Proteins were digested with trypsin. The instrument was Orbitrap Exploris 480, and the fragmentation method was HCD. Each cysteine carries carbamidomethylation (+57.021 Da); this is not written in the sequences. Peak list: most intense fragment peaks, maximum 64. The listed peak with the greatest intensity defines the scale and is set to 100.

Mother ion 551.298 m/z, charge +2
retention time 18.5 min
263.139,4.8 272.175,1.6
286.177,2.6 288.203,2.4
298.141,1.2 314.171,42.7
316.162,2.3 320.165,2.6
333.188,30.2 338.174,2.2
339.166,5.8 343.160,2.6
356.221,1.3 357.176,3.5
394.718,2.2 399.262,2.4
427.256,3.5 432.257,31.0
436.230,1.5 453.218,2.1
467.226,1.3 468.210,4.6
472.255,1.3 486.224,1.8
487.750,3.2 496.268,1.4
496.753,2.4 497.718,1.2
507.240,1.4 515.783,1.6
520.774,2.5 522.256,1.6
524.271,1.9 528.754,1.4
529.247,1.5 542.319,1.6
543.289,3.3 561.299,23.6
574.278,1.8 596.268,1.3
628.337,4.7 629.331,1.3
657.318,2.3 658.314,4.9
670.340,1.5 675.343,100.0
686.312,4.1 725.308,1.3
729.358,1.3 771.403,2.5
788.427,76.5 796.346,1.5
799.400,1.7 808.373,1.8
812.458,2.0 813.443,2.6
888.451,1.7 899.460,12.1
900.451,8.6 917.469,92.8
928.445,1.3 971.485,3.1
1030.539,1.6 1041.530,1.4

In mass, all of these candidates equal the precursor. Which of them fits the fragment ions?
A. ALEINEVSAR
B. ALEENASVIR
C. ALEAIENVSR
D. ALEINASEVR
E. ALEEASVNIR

Best fit: A
The number of matched b and y ions is 12 for A, 7 for B, 6 for C, 10 for D and 7 for E.

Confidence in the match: secure, 99%
Fragment annotation: a3 = 286.177, b3 = 314.171, y3-17 = 316.162, y3 = 333.188, y6^2 = 338.174, EIN-18 internal = 339.166, NEV internal = 343.160, LEI internal = 356.221, EIN internal = 357.176, y7^2 = 394.718, a4 = 399.262, b4 = 427.256, y4 = 432.257, y9^2 = 515.783, b5-17 = 524.271, y5-18 = 543.289, y5 = 561.299, y6-17 = 658.314, b6 = 670.340, y6 = 675.343, y7-17 = 771.403, y7 = 788.427, y8-18 = 899.460, y8-17 = 900.451, y8 = 917.469